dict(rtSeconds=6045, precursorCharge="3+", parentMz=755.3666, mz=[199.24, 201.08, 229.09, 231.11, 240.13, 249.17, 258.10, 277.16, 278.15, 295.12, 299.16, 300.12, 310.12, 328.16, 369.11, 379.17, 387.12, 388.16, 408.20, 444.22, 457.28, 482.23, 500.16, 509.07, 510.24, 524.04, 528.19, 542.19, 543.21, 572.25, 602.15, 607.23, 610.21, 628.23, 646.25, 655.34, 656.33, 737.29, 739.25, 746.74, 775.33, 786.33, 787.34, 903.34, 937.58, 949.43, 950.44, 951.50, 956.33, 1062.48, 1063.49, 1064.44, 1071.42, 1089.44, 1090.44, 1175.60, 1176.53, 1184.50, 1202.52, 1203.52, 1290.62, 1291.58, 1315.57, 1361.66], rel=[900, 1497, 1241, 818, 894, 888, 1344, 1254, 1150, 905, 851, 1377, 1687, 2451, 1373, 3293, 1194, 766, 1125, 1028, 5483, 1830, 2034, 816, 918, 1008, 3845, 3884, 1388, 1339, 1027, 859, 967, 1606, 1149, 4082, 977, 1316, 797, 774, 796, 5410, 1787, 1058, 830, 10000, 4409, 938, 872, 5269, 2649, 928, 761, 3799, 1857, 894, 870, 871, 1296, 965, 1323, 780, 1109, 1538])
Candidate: ETSSLQEQADILYMLYTMK - very strong
Mods: none; Elemental formula: C99H158N22O34S2; Monoisotopic mass: 2263.0752 Da; Error: +1.2 ppm; Matched intensity: 64%; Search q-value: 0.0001; Protein match: Phosphorylase b kinase regulatory subunit alpha, skeletal muscle isoform (PHKA1, P46020); Order not shown by the fragments: E1-T2, S3-Q6, M18-K19
Annotated peaks:
231.11: b2
278.15: y2
300.12: b3-H2O
328.16: y5^2
379.17: y3
387.12: b4-H2O
500.16: b5-H2O
542.19: y4
543.21: y4 13C
628.23: b6-H2O
646.25: b6
655.34: y5
656.33: y5 13C
775.33: b7
786.33: y6
787.34: y6 13C
903.34: b8
949.43: y7
950.44: y7 13C
1062.48: y8
1063.49: y8 13C
1071.42: b10-H2O
1089.44: b10
1090.44: b10 13C
1175.60: y9
1184.50: b11-H2O
1202.52: b11
1203.52: b11 13C
1290.62: y10
1291.58: y10 13C
1315.57: b12
1361.66: y11

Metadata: The biological source of the sample is Homo sapiens. Experimental condition: material: skeletal muscle biopsy; clinical group: healthy (no neuromuscular disorder); extract: whole tissue protein lysate, tryptic digest. Proteolytic enzyme: trypsin. The spectra come from Orbitrap Fusion Lumos, and fragmentation was by HCD. Fragment m/z values are accurate only to about 0.5.